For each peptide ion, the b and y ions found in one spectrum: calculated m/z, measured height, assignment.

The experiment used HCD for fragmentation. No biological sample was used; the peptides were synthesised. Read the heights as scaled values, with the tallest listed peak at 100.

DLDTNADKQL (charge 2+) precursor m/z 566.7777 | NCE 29
132.102 36 y1
229.118 100 b2
260.160 15 y2
344.145 45 b3
388.255 21 y3
445.193 21 b4
503.282 24 y4
559.236 3 b5
574.320 27 y5
630.273 15 b6
688.362 36 y6
745.300 9 b7
789.410 45 y7
873.395 9 b8
904.437 82 y8
1001.453 33 b9

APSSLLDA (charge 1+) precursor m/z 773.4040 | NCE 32
169.097 37 b2
256.129 30 b3
318.166 9 y3
343.161 55 b4
456.245 100 b5
569.329 41 b6
684.356 43 b7
702.367 27 y7

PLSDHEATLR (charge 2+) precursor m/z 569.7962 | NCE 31
175.119 22 y1
211.144 39 b2
288.203 4 y2
298.176 19 b3
363.698 23 y6++
389.251 7 y3
413.203 20 b4
421.212 9 y7++
426.198 2 b8++
460.288 22 y4
464.728 91 y8++
521.270 57 y9++
550.262 8 b5
589.330 30 y5
679.305 5 b6
726.389 42 y6
750.342 2 b7
841.416 16 y7
851.389 4 b8
928.448 100 y8
964.473 2 b9
1041.532 12 y9